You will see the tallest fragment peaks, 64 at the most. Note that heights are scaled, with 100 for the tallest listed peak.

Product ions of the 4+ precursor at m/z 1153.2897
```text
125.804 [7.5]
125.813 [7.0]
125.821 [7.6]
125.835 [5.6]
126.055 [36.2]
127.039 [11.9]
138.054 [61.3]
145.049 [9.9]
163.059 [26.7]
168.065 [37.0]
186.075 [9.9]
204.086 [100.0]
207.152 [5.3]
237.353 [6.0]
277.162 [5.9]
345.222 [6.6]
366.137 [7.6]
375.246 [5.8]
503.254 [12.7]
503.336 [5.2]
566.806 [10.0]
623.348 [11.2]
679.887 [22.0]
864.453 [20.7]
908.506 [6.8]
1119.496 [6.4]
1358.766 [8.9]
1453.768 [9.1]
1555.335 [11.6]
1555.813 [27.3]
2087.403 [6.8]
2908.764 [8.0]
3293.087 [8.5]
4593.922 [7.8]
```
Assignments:
ox HexNAc 204.086
ox HexNAc fragment 138.054
ox HexNAc-2H2O 168.065
b12++ 679.887
y8 864.453
Y1++ 1555.335
b11++ 623.348
b10++ 566.806
ox HexNAc-H2O 186.075
Y0++ 1453.768
b12 1358.766
ox HexHexNAc 366.137
b17++ 908.506
y3 345.222
Interpretation: LSLHRPALEDLLLGSEAN(HexNAc2Hex8)LTCTLTGLR picked at isotope +1 [90%]
Modified residues: an N-glycan of composition HexNAc2Hex8 on N18
Intensity explained: 60%
Order taken from the database: L1-D10, L13-A17, N18-L19, T20-T24, G25-R27

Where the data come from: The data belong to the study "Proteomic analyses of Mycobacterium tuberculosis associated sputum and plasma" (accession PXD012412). The study covers Mycobacterium tuberculosis and Homo sapiens. Proteins digested by filter-aided sample preparation (FASP) with trypsin; shotgun LC-MS/MS on an Ultimate 3000 nano-LC coupled to a Q Exactive mass spectrometer, data-dependent acquisition. Sample details: extract: FASP tryptic digest. The protein sample was treated with trypsin for digestion. Instrument: Q Exactive; fragmentation: HCD.